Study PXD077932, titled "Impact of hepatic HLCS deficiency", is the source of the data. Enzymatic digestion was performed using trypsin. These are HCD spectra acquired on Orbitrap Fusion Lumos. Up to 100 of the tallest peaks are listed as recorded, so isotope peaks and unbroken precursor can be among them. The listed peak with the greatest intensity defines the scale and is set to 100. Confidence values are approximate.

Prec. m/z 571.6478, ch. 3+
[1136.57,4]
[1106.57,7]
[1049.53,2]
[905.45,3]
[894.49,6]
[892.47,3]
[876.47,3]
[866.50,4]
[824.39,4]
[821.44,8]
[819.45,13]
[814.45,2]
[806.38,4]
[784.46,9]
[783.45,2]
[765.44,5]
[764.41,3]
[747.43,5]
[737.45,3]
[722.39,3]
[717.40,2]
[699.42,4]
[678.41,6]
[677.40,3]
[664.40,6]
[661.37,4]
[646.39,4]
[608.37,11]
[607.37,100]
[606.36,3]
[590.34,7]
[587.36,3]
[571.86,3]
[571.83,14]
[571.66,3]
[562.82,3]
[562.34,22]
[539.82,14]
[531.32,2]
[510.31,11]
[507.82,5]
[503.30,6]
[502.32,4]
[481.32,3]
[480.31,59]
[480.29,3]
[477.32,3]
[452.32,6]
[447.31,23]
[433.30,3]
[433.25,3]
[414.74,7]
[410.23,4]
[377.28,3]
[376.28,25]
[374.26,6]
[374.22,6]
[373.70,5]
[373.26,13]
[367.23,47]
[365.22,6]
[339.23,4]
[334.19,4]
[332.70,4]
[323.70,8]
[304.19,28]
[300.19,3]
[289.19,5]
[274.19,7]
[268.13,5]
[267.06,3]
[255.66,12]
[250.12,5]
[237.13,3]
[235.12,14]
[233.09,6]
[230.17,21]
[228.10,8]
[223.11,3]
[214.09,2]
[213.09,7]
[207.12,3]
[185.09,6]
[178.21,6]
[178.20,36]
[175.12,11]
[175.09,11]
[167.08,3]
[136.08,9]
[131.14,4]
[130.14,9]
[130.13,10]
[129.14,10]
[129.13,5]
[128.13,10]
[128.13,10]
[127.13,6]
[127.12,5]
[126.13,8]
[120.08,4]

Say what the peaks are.
ion	m/z
reporter ion	126.13
reporter ion	127.12
reporter ion	127.13
reporter ion	128.13
reporter ion	128.13
reporter ion	129.13
reporter ion	129.14
reporter ion	130.13
reporter ion	130.14
reporter ion	131.14
int(PS-H2O)	167.08
y1	175.12
int(PS)	185.09
int(PH-CO)	207.12
int(PD)	213.09
whole tag	230.17
int(PH)	235.12
int(HV)	237.13
y4^2+	255.66
y2	274.19
b3^2+	289.19
y5^2+	304.19
b4-H2O^2+	323.70
b4^2+	332.70
int(PHV)	334.19
a1	339.23
b1	367.23
y3	373.26
b5-H2O^2+	374.22
y3 iso1	374.26
y7^2+	410.23
int(PHVV)	433.25
a2	452.32
b2	480.31
b2 iso1	481.32
y4	510.31
y5-NH3	590.34
y5	607.37
y5 iso1	608.37
b4-H2O	646.39
b4	664.40
y6	722.39
a5	737.45
b5-H2O	747.43
b5	765.44
y7	819.45
a6	866.50
b6-H2O	876.47
b6	894.49
y9	1049.53
b8	1106.57
y10	1136.57

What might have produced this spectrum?
[+229.1629]-HLPSTEPDPHVVR (0.99)

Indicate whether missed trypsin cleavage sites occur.
None.